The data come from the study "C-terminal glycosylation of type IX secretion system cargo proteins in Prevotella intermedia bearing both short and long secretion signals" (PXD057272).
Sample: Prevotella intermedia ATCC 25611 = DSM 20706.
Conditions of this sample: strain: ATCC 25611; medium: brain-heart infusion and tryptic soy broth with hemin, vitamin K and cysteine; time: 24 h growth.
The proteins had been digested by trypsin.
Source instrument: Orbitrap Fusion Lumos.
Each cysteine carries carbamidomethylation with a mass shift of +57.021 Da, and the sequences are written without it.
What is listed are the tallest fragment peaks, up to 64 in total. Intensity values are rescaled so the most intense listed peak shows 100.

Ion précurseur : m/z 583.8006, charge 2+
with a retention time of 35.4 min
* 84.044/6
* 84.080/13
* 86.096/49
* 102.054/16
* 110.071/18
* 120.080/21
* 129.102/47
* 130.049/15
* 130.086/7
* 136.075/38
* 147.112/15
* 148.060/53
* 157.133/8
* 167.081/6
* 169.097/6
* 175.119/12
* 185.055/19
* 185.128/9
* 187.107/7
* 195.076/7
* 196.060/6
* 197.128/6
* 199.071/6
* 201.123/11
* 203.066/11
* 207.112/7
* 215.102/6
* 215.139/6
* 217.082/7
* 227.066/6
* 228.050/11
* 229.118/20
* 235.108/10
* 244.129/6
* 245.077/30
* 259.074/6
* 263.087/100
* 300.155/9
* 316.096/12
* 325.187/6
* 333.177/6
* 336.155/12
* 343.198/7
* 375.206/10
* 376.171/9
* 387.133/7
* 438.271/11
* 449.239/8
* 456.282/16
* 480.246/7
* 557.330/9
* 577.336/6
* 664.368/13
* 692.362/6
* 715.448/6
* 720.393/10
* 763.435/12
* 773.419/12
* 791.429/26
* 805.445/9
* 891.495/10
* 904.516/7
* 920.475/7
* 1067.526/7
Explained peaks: y1 148.060; y2 263.087; y3 376.171; y9 1067.526; b2 215.102; b3 343.198; b4 456.282; b5 557.330; b6 720.393; b7 791.429; b8 904.516; y1-H2O 130.049; y2-H2O 245.077; b3-H2O 325.187; b4-H2O 438.271; b7-H2O 773.419; a2 187.107; a7 763.435; AL-CO internal 157.133; AL internal 185.128; LT-H2O internal 197.128; LD-CO internal 201.123; YA-CO internal 207.112; LT internal 215.139; LD internal 229.118; YA internal 235.108; DK internal 244.129; ALD internal 300.155; TYA internal 336.155; LTYA internal 449.239; immonium E-H2O 84.044; immonium K-NH3 84.080; immonium L/I 86.096; immonium E 102.054; immonium Y 136.075
Candidate: VDKLTYALDE, firm
Mods: none | Theoretical neutral mass: 1165.5867 Da | Error: -0.0 ppm | Share of listed intensity explained: 65% | Bond coverage: 9 of 9 | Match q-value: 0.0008 | Neutral mass: 1165.587 Da